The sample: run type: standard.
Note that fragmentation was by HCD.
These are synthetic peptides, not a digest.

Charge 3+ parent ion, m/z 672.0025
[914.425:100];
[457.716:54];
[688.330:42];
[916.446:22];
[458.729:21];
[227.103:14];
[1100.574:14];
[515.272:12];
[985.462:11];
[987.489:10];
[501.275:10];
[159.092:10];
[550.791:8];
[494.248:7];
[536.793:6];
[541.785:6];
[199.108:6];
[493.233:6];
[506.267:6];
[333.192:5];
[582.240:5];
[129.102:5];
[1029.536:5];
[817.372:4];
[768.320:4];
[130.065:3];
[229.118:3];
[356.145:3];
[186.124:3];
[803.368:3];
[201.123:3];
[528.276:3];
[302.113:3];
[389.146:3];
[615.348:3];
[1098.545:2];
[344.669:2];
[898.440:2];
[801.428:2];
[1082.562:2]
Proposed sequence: LGKQTSWDLAPEPEEWK
Estimated confidence: 99%
Modifications: none
Formula: C92H136N22O29
Theoretical neutral mass: 2012.9844 Da
Measured neutral mass: 2012.986 Da
Annotation: y7 = 914.425, y7^2+ = 457.716, y5 = 688.330, b8 = 916.446, b8^2+ = 458.729, internal-PE = 227.103, b10 = 1100.574, b9^2+ = 515.272, y8 = 985.462, Imm-W = 159.092, b10^2+ = 550.791, b10-H2O^2+ = 541.785, internal-PE-CO = 199.108, y8^2+ = 493.233, b9-H2O^2+ = 506.267, y2 = 333.192, internal-PEPEE = 582.240, y1-H2O = 129.102, b9 = 1029.536, y6 = 817.372, internal-PEPEEW = 768.320, internal-DL = 229.118, internal-EPE = 356.145, internal-GK = 186.124, internal-DL-CO = 201.123, internal-WD = 302.113, internal-SWD = 389.146, b6 = 615.348, y9 = 1098.545, y5^2+ = 344.669, b8-H2O = 898.440, b7 = 801.428, b10-H2O = 1082.562